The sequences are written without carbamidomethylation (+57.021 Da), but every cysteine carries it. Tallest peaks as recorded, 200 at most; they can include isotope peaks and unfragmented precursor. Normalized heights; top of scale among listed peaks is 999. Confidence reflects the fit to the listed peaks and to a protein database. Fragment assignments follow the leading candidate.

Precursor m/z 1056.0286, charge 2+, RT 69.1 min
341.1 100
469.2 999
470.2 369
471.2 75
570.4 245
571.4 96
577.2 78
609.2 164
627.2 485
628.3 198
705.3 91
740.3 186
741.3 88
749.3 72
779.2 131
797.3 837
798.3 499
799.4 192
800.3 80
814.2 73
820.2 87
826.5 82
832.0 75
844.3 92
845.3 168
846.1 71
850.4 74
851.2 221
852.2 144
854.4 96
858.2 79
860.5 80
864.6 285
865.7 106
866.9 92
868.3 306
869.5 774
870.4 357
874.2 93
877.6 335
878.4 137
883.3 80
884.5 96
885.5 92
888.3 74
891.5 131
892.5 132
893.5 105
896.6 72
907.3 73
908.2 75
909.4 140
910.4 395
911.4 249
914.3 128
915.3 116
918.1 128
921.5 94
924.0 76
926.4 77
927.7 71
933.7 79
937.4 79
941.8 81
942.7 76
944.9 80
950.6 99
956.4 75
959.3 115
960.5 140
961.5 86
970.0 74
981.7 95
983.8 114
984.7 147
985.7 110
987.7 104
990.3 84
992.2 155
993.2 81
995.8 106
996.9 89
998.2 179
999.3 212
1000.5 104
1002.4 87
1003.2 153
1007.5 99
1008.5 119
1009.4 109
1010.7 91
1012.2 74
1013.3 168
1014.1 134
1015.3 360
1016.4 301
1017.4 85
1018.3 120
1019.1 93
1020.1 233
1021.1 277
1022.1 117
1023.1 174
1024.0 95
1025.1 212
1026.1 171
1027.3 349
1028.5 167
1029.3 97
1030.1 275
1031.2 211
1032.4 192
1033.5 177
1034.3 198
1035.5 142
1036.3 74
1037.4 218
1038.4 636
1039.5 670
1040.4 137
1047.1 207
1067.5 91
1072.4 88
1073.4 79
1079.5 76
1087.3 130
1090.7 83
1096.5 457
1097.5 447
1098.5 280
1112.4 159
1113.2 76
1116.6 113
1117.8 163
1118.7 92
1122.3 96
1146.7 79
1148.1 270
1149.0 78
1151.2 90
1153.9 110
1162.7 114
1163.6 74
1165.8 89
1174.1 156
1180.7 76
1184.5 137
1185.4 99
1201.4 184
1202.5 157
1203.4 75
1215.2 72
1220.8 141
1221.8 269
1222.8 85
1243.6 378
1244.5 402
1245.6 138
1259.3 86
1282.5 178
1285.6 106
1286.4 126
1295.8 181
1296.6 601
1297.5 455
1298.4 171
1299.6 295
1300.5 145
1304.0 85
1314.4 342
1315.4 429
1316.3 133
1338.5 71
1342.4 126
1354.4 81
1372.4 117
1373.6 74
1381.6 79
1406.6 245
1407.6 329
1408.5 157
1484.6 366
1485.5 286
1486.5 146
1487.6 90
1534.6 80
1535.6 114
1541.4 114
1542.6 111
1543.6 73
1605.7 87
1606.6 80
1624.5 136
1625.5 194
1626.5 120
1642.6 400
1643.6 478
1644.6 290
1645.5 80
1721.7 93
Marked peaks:
y4	469.2
y4+i	470.2
y5	570.4
y5+i	571.4
b5	577.2
y6-H2O	609.2
y6	627.2
y6+i	628.3
b6	705.3
y7	740.3
y7+i	741.3
y8	797.3
y8+i	798.3
b7-H2O	850.4
b7-NH3	851.2
b7-NH3+i	852.2
b7	868.3
y9	910.4
y9+i	911.4
b8	1015.3
y10	1039.5
y10+i	1040.4
precursor-H2O(2+)	1047.1
b9	1072.4
y11-NH3	1079.5
y11	1096.5
b10	1201.4
b10+i	1202.5
y12	1243.6
b11	1314.4
b12-NH3	1354.4
y13	1406.6
b13	1484.6
b13+i	1485.5
y14	1534.6
y15	1605.7
y15+i	1606.6
b15	1642.6
b15+i	1643.6
b16-H2O	1721.7
Peptide call: NYLDAQYFGEIGIGTPPQK
Certainty: 0.99
Elemental formula: C97H143N23O30
Monoisotopic mass: 2110.0371 Da
Cleavages seen: 12 of 18
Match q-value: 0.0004
Residues the ladder does not order: N1-D4, P16-K19

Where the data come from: Digestion: trypsin. Which fragmentation method? CID. Fragments were measured at unit resolution, so match them within 0.5 m/z.